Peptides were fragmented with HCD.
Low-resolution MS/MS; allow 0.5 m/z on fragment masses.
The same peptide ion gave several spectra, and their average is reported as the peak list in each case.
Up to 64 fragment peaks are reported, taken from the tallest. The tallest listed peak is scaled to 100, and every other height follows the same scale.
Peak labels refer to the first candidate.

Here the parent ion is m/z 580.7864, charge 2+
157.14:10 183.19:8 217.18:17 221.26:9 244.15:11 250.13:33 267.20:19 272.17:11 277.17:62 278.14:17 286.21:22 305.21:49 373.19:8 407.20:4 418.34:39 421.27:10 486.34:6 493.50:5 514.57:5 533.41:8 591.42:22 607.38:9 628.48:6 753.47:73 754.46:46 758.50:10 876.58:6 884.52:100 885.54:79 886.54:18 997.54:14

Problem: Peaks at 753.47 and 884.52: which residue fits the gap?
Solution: That is a gap of 131.05, so it matches methionine (M) (residue mass 131.04).

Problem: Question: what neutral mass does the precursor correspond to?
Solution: 1159.558 Da, found by subtracting 1.00728 from the m/z and multiplying the difference by 2.

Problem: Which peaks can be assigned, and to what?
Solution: 305.21 y3 | 418.34 y4 | 533.41 y5 | 267.20 y5 2+ | 753.47 y7 | 884.52 y8 | 997.54 y9 | 277.17 b2 | 628.48 b5 | 754.46 y7 iso1

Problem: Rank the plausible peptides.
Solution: YLMYGDISAK
Probability: 99%